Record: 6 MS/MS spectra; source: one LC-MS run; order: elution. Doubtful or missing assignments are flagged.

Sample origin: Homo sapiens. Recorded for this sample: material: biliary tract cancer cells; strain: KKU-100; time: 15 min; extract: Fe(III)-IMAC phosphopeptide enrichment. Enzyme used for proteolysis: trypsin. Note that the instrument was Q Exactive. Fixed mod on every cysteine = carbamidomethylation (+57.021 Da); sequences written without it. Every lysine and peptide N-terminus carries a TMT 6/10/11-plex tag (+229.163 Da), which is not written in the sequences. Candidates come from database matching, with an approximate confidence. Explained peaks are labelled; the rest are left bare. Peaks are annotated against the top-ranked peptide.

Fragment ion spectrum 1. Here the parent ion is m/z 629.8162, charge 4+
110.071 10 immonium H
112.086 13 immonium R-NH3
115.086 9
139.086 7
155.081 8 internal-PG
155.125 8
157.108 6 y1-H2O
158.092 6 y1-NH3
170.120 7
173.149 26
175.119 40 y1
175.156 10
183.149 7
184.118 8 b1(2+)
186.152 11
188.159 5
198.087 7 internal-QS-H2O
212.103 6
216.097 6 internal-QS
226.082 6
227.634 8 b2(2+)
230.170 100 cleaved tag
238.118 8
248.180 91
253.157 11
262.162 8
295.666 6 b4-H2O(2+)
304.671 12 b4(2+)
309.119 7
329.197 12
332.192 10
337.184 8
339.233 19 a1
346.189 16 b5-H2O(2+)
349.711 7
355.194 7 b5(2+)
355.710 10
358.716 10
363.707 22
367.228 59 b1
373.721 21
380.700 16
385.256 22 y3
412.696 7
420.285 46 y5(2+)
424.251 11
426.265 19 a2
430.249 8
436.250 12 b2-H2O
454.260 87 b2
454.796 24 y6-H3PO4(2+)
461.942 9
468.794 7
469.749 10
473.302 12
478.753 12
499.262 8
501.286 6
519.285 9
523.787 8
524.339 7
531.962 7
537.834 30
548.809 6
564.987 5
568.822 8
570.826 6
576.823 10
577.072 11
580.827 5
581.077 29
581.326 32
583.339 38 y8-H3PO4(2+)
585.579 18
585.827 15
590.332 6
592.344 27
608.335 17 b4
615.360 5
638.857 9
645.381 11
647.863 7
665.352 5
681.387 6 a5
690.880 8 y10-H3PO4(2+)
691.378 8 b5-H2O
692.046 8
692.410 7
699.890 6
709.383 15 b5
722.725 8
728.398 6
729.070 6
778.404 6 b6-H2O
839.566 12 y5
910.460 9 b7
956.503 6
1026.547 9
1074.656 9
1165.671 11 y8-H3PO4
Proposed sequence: HSPGTSNQSQPCS(+79.97)PKPIR, confident
Explained intensity: 46%
Measured neutral mass: 2515.236 Da

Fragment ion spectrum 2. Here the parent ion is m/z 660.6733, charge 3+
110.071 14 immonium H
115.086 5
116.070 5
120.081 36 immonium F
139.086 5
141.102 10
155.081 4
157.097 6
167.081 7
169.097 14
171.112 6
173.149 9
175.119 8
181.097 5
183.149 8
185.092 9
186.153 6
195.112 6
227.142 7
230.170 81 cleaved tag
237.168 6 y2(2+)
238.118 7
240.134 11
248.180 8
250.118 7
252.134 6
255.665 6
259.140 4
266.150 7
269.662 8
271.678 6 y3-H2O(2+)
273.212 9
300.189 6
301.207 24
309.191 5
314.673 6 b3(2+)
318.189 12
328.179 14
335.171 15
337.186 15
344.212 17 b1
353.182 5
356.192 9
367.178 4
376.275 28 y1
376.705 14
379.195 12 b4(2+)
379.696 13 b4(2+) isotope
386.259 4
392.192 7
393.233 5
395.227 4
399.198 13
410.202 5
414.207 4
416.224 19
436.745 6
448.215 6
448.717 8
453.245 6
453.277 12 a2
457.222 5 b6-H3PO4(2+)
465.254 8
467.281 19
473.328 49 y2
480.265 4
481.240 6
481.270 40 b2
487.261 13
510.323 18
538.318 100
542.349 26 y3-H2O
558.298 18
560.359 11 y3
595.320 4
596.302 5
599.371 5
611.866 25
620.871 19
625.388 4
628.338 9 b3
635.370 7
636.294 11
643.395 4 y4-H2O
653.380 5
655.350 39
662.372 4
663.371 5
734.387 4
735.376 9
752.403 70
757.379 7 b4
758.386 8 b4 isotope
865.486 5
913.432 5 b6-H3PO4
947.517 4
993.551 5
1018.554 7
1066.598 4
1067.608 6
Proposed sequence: NHFESS(+79.97)PLPTSPK picked at isotope +1, tentative; alternatively NHFES(+79.97)SPLPTSPK picked at isotope +1, doubtful; alternatively NHFESSPLPTS(+79.97)PK picked at isotope +1, doubtful
Measured neutral mass: 1978.998 Da (M+1 peak)

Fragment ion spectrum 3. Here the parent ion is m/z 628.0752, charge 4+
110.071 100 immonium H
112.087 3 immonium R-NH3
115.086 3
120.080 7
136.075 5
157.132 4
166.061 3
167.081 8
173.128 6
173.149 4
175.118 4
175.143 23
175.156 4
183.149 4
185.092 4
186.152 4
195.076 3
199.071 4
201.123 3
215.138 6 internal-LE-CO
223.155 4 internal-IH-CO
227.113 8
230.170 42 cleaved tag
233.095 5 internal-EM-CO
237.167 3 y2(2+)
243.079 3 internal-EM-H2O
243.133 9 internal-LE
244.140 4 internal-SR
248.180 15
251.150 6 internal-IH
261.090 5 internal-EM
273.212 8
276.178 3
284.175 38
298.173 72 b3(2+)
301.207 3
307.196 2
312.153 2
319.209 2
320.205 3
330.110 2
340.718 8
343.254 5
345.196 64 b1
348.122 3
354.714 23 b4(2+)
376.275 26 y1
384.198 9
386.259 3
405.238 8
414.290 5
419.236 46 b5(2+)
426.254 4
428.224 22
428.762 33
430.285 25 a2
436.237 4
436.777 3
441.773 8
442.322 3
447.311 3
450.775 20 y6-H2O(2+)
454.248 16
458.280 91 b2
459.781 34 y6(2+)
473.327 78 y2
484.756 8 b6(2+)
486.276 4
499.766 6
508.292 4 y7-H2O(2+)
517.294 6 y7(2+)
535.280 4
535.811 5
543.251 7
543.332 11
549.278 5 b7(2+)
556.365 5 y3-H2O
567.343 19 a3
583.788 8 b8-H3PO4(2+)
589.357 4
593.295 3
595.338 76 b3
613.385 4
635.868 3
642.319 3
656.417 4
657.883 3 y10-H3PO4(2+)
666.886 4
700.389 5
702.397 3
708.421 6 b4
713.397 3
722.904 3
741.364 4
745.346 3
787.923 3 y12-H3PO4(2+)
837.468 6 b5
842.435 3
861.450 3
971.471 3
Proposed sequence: DIHLEMES(+79.97)LVN(+0.98)SRTTPK, fairly confident
Explained intensity: 67%
Measured neutral mass: 2508.272 Da

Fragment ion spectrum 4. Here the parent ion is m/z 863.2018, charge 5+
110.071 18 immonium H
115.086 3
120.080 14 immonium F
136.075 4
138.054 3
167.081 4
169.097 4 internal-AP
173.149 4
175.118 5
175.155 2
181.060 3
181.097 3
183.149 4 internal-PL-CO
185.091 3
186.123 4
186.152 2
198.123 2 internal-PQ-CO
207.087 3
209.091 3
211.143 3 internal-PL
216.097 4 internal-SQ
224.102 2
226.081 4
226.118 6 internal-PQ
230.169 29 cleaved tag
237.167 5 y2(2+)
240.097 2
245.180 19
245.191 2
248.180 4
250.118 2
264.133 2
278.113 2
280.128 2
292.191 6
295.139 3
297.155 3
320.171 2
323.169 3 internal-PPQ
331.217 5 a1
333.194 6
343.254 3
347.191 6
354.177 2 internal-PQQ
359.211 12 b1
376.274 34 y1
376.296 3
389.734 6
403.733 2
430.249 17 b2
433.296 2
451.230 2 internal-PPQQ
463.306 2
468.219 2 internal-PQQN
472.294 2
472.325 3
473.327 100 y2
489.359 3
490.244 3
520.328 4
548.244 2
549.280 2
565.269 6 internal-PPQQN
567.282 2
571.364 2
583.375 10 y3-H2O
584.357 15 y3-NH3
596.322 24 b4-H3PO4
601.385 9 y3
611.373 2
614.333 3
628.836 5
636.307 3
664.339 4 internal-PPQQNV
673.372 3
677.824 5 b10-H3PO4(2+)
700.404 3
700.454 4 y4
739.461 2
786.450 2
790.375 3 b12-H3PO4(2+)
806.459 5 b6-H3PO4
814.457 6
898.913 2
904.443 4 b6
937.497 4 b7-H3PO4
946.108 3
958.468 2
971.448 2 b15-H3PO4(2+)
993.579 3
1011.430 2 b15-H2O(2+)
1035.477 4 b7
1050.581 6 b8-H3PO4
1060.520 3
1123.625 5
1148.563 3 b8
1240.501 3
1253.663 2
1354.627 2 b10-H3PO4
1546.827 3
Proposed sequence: EAPS(+79.97)PLMIHS(+79.97)PQM(+15.99)SQFQSLTHQS(+79.97)PPQQNVQPK, tentative; alternatively EAPS(+79.97)PLMIHS(+79.97)PQM(+15.99)S(+79.97)QFQSLTHQSPPQQNVQPK, doubtful; alternatively EAPS(+79.97)PLMIHS(+79.97)PQM(+15.99)SQFQS(+79.97)LTHQSPPQQNVQPK, doubtful; alternatively EAPS(+79.97)PLMIHS(+79.97)PQM(+15.99)SQFQSLT(+79.97)HQSPPQQNVQPK, doubtful
Measured neutral mass: 4310.973 Da

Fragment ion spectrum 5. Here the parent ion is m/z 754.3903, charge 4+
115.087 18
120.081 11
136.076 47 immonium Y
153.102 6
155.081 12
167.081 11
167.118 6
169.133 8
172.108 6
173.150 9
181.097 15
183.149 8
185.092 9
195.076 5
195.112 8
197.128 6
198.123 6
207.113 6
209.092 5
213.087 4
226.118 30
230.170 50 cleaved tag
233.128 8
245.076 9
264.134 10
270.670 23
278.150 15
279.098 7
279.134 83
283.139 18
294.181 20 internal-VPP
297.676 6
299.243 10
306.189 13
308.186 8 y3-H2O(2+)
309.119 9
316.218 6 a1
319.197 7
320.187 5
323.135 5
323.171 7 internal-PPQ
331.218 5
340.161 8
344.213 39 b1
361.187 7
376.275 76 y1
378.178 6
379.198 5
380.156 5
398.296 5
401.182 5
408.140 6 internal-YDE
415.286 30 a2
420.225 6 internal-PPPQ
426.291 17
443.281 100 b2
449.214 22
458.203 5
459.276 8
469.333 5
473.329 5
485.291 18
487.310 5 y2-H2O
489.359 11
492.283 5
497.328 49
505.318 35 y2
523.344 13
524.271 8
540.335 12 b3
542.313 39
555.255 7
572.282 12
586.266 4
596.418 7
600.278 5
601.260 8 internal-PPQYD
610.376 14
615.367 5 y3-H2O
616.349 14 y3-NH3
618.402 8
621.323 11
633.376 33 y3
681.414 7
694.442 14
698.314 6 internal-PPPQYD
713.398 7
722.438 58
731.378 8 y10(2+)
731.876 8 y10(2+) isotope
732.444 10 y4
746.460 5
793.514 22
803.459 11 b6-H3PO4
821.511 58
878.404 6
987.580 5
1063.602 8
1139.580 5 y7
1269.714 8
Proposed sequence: NVPPPS(+79.97)IEPLTPPPQYDEVQEK picked at isotope +2, tentative; alternatively NVPPPSIEPLT(+79.97)PPPQYDEVQEK picked at isotope +2, tentative; alternatively NVPPPSIEPLTPPPQY(+79.97)DEVQEK picked at isotope +2, doubtful
Measured neutral mass: 3013.532 Da (M+2 peak)

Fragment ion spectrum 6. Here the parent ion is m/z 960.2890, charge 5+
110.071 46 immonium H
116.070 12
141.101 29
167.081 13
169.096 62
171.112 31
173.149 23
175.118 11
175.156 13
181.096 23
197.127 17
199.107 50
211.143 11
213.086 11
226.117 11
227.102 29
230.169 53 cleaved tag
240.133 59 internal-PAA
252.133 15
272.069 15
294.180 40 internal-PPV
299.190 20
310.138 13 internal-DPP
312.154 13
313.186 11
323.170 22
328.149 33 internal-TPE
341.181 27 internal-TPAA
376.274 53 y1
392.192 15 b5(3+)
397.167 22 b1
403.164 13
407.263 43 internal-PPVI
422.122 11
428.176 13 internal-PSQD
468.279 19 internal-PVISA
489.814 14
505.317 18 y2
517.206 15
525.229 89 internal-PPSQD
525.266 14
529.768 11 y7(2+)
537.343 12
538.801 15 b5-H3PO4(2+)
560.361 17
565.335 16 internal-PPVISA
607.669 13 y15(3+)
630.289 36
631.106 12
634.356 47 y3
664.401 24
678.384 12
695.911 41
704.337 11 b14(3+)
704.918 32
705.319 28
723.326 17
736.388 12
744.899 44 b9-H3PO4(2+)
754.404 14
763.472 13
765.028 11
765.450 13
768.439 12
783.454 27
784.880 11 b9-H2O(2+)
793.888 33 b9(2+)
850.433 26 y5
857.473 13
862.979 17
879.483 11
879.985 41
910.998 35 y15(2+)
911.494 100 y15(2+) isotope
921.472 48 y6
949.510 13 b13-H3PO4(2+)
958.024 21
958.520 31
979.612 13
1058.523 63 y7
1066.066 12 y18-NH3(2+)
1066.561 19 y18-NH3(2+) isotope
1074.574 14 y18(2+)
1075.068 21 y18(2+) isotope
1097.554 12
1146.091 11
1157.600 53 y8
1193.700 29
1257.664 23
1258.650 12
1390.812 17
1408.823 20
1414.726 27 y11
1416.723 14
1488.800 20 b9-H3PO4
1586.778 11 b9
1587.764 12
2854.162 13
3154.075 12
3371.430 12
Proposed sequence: S(+79.97)PKRS(+79.97)PLSDPPSQDPTPAATPETPPVISAVVHATDEEK picked at isotope +1, fairly confident
Explained intensity: 51%
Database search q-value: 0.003
Measured neutral mass: 4796.409 Da (M+1 peak)